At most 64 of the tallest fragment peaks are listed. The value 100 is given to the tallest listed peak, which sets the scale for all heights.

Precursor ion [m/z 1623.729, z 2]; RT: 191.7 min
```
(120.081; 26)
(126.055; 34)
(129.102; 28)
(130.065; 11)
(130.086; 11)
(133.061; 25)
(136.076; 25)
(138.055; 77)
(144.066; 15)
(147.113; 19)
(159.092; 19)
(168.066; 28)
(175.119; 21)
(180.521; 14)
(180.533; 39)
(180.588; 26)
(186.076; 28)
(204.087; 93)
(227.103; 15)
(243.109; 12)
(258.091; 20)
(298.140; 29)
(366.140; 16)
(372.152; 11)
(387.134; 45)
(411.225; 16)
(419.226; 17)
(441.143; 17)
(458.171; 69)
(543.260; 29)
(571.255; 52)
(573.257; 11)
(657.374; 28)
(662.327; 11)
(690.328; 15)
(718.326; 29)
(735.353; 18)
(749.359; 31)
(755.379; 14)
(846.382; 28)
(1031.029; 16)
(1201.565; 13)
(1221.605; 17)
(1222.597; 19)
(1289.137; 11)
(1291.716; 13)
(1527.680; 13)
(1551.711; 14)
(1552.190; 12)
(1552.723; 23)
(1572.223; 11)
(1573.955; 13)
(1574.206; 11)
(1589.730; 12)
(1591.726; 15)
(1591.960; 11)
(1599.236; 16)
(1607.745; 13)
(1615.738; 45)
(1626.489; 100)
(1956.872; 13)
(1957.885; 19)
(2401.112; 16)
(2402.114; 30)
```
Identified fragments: none
Assignment: none found
Observed mass: 3245.443 Da

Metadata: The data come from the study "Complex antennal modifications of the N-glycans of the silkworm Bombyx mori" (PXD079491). Sample source (organism): Bombyx mori. Recorded for this sample: extract: HILIC glycopeptide enrichment, trypsin in-solution digest. The enzyme used for digestion was trypsin. The instrument in this experiment was Q Exactive HF; ions were fragmented by HCD.